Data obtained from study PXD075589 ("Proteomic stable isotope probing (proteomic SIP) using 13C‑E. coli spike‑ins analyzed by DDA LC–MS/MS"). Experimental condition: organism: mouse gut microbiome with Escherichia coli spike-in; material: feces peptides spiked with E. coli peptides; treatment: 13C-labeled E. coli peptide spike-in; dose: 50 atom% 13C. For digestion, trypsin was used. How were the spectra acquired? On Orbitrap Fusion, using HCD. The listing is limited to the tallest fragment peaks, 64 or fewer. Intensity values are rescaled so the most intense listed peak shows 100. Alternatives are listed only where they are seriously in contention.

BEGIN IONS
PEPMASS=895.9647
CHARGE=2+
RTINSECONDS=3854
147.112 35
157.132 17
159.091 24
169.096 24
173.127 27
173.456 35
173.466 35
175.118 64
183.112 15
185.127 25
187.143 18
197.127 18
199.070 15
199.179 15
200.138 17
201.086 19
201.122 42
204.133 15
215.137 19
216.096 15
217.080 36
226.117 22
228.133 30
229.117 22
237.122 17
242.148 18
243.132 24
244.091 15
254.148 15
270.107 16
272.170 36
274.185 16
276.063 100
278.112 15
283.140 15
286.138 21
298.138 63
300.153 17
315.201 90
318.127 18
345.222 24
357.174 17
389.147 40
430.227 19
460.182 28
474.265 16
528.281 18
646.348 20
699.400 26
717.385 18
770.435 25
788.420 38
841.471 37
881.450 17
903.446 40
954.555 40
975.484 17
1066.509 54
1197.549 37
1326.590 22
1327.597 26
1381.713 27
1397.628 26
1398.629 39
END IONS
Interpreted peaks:
| m/z | ion |
|---|---|
| 315.201 | y3 |
| 201.122 | y2-NH3 |
| 954.555 | y10 |
| 841.471 | y9 |
| 217.080 | b2 |
| 147.112 | y1 |
| 228.133 | int AGV |
| 699.400 | y7 |
| 770.435 | y8 |
| 430.227 | y4 |
| 318.127 | b3 |
| 357.174 | int ENL |
| 200.138 | y2-H2O |
| 199.070 | b2-H2O |
Potential peptides:
- TDTYENLLAAGVIDPAK, 99%
Modifications: none
Calculated mass: 1789.9098 Da
Mass error: +2.8 ppm
Matched intensity: 25%
Backbone bonds with an ion: 9 of 16
Measured neutral mass: 1789.915 Da